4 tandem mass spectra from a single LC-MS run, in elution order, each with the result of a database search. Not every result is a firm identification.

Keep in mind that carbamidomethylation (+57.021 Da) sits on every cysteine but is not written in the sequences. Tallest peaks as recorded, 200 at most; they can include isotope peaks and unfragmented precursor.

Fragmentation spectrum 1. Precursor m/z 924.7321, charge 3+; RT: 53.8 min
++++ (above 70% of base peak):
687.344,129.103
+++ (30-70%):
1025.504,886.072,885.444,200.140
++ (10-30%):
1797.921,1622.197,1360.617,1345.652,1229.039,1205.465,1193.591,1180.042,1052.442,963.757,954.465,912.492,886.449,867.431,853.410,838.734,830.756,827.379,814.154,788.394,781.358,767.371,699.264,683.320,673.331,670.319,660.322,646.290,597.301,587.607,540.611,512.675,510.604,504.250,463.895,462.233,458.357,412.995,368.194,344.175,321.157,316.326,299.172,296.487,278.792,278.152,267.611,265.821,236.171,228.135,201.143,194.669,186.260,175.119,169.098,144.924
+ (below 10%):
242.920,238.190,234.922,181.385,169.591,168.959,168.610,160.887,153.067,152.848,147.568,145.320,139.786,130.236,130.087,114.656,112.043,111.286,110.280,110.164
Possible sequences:
- AKPAAQSEEETATS[+79.9663]PAAS[+79.9663]PTPQSAER	0.55
- AKPAAQS[+79.9663]EEETATSPAAS[+79.9663]PTPQSAER	0.15
- AKPAAQSEEET[+79.9663]ATSPAAS[+79.9663]PTPQSAER	0.10
- AKPAAQSEEETAT[+79.9663]SPAAS[+79.9663]PTPQSAER	0.05
The site of the modification is ambiguous.
Protein: Eukaryotic translation initiation factor 3 subunit B (Eif3b, Q8JZQ9)
Residues: 62-87
Ion assignments for the leading candidate: 175.119 y1, 462.233 y4, 687.344 y6, 344.175 y6^2, 788.394 y7, 885.444 y8, 1052.442 y9, 646.290 y12^2, 200.140 b2, 670.319 y6-NH3, 867.431 y8-H2O, 954.465 y9-H3PO4, 1025.504 y10-H3PO4, 1193.591 y12-H3PO4, 597.301 y12-H3PO4^2, 368.194 internal PAAQ, 201.143 b2 M+1, 886.449 y8 M+1

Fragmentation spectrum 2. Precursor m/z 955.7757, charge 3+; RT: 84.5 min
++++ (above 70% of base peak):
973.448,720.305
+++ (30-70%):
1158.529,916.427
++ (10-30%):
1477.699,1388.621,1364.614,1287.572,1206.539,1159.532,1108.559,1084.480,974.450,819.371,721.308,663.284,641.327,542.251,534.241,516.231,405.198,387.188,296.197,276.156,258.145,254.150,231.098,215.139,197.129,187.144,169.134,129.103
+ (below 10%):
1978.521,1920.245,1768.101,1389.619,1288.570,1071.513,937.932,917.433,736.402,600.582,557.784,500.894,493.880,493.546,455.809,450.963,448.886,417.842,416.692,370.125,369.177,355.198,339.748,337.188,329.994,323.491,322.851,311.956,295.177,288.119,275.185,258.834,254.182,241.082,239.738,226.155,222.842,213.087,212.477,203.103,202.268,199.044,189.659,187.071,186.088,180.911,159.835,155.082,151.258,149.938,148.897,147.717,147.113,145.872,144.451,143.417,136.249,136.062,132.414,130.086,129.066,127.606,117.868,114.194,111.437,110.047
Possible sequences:
- LTVENS[+79.9663]PKQETGITEGQGPVGEEEEK	0.98
Modifications: phosphorylation on S6
Formula: C116H190N31O51P
Precursor error: +3.1 ppm
Intensity explained: 71%
Protein: Density-regulated protein (Denr, Q9CQJ6)
Residues: 68-93
Ion assignments: 147.113 y1, 276.156 y2, 405.198 y3, 203.103 y3^2, 534.241 y4, 663.284 y5, 720.305 y6, 819.371 y7, 916.427 y8, 973.448 y9, 1158.529 y11, 1287.572 y12, 1388.621 y13, 1071.513 y20^2, 215.139 b2, 1206.539 b10, 1364.614 b12, 1477.699 b13, 129.103 y1-H2O, 130.086 y1-NH3, 258.145 y2-H2O, 387.188 y3-H2O, 516.231 y4-H2O, 1084.480 y10-NH3, 542.251 y10-H2O^2, 197.129 b2-H2O, 296.197 b3-H2O, 1108.559 b10-H3PO4, 937.932 b17-H2O^2, 187.144 a2, 155.082 internal GP, 186.088 internal GQ, 187.071 internal EG, 213.087 internal ET-H2O, 226.155 internal PK, 231.098 internal ET, 254.150 internal GPV, 288.119 internal ETG, 641.327 internal PKQETG, 721.308 y6 M+1, 917.433 y8 M+1, 974.450 y9 M+1, 1159.532 y11 M+1, 1288.570 y12 M+1, 1389.619 y13 M+1

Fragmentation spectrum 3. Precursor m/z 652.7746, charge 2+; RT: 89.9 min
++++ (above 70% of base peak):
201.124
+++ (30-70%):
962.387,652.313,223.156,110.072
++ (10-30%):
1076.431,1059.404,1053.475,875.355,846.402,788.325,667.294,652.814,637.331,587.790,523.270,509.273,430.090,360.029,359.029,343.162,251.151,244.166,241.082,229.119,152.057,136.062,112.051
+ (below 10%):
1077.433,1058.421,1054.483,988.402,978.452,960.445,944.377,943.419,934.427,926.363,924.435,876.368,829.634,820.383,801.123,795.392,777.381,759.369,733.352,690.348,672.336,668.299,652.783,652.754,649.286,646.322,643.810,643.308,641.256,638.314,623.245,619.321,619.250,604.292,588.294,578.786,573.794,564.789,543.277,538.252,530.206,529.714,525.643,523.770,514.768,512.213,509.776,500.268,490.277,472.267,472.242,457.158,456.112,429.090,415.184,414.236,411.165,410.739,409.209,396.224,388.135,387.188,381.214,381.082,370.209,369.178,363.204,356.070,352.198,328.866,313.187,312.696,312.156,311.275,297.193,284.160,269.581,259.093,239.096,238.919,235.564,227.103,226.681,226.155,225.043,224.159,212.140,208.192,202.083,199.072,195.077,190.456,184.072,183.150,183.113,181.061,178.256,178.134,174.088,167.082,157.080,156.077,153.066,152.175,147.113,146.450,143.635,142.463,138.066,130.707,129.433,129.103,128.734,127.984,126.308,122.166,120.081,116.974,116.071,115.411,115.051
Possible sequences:
- DLNSSFETS[+79.9663]PK	0.99
Modifications: phosphorylation on S9
Formula: C52H82N13O24P
Precursor error: +1.0 ppm
Intensity explained: 32%
Protein: Serine/threonine-protein kinase VRK3 (Vrk3, Q8K3G5)
Residues: 51-61
Ion assignments: 147.113 y1, 244.166 y2, 411.165 y3, 512.213 y4, 641.256 y5, 788.325 y6, 875.355 y7, 962.387 y8, 1076.431 y9, 229.119 b2, 343.162 b3, 129.103 y1-H2O, 226.155 y2-H2O, 313.187 y3-H3PO4, 414.236 y4-H3PO4, 543.277 y5-H3PO4, 623.245 y5-H2O, 690.348 y6-H3PO4, 777.381 y7-H3PO4, 944.377 y8-H2O, 978.452 y9-H3PO4, 1058.421 y9-H2O, 1059.404 y9-NH3, 529.714 y9-H2O^2, 530.206 y9-NH3^2, 201.124 a2, 120.081 imm F, 1077.433 y9 M+1

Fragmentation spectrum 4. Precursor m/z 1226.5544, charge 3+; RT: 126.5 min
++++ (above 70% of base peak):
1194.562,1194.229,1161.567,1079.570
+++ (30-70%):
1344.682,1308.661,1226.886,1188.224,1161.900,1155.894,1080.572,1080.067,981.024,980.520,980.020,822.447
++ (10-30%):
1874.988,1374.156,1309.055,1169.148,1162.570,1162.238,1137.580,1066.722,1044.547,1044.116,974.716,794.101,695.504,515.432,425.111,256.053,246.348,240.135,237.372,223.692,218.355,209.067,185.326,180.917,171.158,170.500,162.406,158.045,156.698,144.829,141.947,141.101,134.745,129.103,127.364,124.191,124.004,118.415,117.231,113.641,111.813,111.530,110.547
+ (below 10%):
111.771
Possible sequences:
- KS[+79.9663]PSSES[+79.9663]EAENVDAQPQSTVRPEEIPPIPENR	0.20
- KS[+79.9663]PSS[+79.9663]ESEAENVDAQPQSTVRPEEIPPIPENR	0.15
- KS[+79.9663]PS[+79.9663]SESEAENVDAQPQSTVRPEEIPPIPENR	0.15
The site of the modification is ambiguous.
Ion assignments for the leading candidate: 822.447 y7, 980.020 y17^2, 1079.570 y19^2, 980.520 y17^2 M+1, 981.024 y17^2 M+2, 1080.067 y19^2 M+1, 1080.572 y19^2 M+2

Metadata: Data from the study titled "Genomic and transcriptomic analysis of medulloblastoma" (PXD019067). Source organism: Mus musculus. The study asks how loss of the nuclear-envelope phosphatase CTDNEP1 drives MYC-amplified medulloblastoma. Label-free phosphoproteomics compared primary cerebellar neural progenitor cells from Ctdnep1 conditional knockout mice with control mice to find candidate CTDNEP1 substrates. Conditions of this sample: material: cerebellar neural progenitor cells (primary culture); extract: phosphopeptides. The proteins were cleaved with trypsin. Source instrument: LTQ Orbitrap Elite.